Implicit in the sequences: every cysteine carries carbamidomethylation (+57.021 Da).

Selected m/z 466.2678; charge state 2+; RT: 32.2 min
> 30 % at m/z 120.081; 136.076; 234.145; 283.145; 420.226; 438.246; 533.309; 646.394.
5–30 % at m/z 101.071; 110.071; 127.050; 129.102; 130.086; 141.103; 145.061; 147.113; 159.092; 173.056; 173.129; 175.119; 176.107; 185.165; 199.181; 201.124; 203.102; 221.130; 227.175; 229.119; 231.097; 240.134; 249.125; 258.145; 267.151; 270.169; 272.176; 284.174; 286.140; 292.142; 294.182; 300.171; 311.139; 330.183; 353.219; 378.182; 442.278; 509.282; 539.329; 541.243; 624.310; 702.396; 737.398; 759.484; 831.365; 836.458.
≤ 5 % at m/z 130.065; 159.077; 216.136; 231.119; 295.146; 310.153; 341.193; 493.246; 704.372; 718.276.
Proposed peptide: GDLLIWSK
Estimated confidence: 99%
Elemental formula: C44H70N10O12; Cleavages seen: 6 of 7; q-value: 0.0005; Residues the ladder does not order: G1-D2
Matched peaks: 129.10 = y1-H2O; 130.09 = y1-NH3; 145.06 = a2; 147.11 = y1; 159.09 = imm(W); 173.06 = b2; 216.14 = y2-H2O; 234.15 = y2; 258.15 = a3; 286.14 = b3; 420.23 = y3; 533.31 = y4; 646.39 = y5; 759.48 = y6
Looks chimeric with: YFFTVIDAPGHK, 3+, precursor 465.58. Ions: 284.17 = y2; 311.14 = b2; 341.19 = y3; 438.25 = y4; 509.28 = y5; 624.31 = y6; 737.40 = y7

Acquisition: Sample details: organism: Plasmodium falciparum; strain: NF54; extract: streptavidin pull-down of biotinylated proteins; method: nanoLC-MS/MS Orbitrap Exploris 480 DDA positive mode. Digestion enzyme: trypsin. Note that fragmentation was by HCD.